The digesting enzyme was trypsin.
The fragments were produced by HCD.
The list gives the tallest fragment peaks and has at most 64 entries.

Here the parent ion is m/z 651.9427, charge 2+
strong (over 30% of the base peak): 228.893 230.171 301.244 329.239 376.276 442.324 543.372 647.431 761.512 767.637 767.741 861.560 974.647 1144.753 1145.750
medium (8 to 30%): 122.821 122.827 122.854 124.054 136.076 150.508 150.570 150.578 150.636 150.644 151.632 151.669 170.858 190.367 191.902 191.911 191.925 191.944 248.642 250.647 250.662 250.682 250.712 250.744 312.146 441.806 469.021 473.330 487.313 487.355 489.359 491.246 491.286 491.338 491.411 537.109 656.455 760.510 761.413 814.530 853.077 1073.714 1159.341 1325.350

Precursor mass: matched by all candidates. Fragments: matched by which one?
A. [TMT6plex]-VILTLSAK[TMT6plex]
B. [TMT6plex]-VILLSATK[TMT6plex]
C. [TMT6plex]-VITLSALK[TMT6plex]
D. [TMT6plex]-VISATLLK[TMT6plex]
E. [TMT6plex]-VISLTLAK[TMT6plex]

C; [TMT6plex]-VITLSALK[TMT6plex]. How many b and y ions match? 7 for A, 5 for B, 11 for C, 7 for D and 5 for E.

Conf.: 99%
Fragment annotation:
230.17  whole tag
329.24  b1+
376.28  y1+
974.65  y7+
543.37  b3+
861.56  y6+
301.24  a1+
442.32  b2+
647.43  y4+
656.46  b4+
760.51  y5+
489.36  y2+
814.53  b6+